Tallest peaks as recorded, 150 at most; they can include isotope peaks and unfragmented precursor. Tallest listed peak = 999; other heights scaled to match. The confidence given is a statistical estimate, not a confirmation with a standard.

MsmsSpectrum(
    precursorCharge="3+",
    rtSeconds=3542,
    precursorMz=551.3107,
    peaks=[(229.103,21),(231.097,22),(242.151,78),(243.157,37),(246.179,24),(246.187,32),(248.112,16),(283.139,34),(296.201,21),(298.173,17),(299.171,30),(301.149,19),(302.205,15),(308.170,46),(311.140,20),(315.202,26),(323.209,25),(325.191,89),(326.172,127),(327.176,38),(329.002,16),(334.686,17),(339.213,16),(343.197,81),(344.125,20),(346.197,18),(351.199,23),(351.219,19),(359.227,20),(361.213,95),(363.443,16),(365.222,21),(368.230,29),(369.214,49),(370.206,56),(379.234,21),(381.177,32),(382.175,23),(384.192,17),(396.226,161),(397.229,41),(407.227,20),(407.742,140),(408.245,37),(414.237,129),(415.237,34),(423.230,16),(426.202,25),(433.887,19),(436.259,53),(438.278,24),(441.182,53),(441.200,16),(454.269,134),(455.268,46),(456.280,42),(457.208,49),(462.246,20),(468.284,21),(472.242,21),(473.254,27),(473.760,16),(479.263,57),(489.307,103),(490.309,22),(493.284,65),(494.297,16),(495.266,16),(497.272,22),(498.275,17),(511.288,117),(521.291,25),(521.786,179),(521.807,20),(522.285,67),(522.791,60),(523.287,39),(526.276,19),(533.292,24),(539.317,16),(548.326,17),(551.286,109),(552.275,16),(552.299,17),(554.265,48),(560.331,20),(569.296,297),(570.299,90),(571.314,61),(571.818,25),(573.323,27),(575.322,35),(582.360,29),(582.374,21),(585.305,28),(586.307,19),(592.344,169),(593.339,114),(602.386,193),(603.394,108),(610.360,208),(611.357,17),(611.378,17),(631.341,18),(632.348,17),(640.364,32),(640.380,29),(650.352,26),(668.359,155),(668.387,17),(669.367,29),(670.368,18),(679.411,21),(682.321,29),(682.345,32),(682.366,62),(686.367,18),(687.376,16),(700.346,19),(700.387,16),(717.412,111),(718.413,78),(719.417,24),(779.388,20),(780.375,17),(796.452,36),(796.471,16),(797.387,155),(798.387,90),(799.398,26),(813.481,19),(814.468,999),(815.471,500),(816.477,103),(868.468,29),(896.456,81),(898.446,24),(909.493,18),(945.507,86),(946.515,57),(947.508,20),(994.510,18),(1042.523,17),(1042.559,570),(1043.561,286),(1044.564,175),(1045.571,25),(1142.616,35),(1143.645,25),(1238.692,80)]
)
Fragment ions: 246.179 y2 +VK, 361.213 y3 +N[Deamidated], 489.307 y4 +K, 602.386 y5 +L, 717.412 y6 +D, 814.468 y7 +P, 407.742 y7^2, 945.507 y8 +M, 473.254 y8^2, 1042.559 y9 +P, 521.786 y9^2, 571.314 y10^2 +V, 1238.692 y11 +P, 242.151 b2 +LQ, 343.197 b3 +T, 414.237 b4 +A, 511.288 b5 +P, 610.360 b6 +V, 700.387 y6-NH3, 796.452 y7-H2O, 325.191 b3-H2O, 326.172 b3-NH3, 396.226 b4-H2O, 493.284 b5-H2O, 592.344 b6-H2O, 593.339 b6-NH3, 315.202 a3, 582.360 a6, 229.103 PM internal, 283.139 QTA-H2O internal, 301.149 QTA internal, 369.214 TAPV internal, 441.182 PMPD internal, 454.269 PDLK internal, 456.280 LKN[Deamidated]V internal, 472.242 DLKN[Deamidated] internal, 554.265 PMPDL internal, 569.296 PDLKN[Deamidated] internal, 668.359 PDLKN[Deamidated]V internal, 327.176 b3-NH3 isotope, 397.229 b4-H2O isotope, 408.245 y7^2 isotope, 415.237 b4 isotope, 455.268 PDLK internal isotope, 473.760 y8^2 isotope, 490.309 y4 isotope, 522.285 y9^2 isotope, 522.791 y9^2 2nd isotope, 570.299 PDLKN[Deamidated] internal isotope, 571.818 y10^2 isotope, 603.394 y5 isotope, 669.367 PDLKN[Deamidated]V internal isotope, 670.368 PDLKN[Deamidated]V internal 2nd isotope, 718.413 y6 isotope, 719.417 y6 2nd isotope, 815.471 y7 isotope, 816.477 y7 2nd isotope, 946.515 y8 isotope, 1043.561 y9 isotope, 1044.564 y9 2nd isotope, 1045.571 y9 3rd isotope
Matches: {"LQTAPVPMPDLKN[Deamidated]VK": "80%"}
Precursor neutral mass: 1650.910 Da

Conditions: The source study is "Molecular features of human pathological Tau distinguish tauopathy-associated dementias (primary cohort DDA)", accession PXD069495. The material is from Homo sapiens. Experimental condition: material: cerebral cortex; clinical group: chronic traumatic encephalopathy; extract: sarkosyl-insoluble fraction. The protease here was trypsin. What were the spectra measured on? timsTOF Pro.